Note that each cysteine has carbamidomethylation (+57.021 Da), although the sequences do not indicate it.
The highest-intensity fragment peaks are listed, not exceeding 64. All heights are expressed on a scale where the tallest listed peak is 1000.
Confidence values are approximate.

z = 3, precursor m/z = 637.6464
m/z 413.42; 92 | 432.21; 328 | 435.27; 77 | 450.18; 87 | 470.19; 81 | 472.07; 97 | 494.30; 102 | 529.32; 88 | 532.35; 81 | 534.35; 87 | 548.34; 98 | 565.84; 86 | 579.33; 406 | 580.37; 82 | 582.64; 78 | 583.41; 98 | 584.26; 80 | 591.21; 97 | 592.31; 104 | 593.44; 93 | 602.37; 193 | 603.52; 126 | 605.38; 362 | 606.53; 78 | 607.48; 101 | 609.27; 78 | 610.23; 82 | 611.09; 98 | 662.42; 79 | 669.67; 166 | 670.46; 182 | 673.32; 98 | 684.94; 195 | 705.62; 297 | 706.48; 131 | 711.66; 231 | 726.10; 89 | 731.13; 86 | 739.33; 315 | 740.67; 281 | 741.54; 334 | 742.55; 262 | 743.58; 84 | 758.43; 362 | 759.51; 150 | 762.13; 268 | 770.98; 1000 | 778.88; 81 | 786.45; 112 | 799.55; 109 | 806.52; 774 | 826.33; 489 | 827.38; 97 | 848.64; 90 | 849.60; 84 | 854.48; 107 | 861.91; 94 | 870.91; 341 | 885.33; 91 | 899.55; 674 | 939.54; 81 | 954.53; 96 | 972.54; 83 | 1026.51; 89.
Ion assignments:
- 432.21: y4
- 579.33: y5
- 580.37: y5+i
- 684.94: y12²⁺
- 739.33: y6
- 770.98: y14²⁺
- 806.52: y15²⁺
- 826.33: y7
- 827.38: y7+i
- 870.91: y16²⁺
- 885.33: b9
- 899.55: y17²⁺
- 939.54: y8
- 972.54: b10
- 1026.51: y9
Best match: IGEAGDDKVSISCFGSLR
Estimated probability: 99%
Theoretical neutral mass: 1909.9204 Da
Mass error: -1.6 ppm
Backbone bonds with an ion: 11 of 17
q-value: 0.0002
Precursor neutral mass: 1909.917 Da
Order taken from the database: G5-D6, D7-V9, G15-R18

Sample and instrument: The study's record names Mus musculus and Rattus norvegicus. Enzymatic digestion was performed using trypsin. MS2 resolution: low (0.5 m/z tolerance).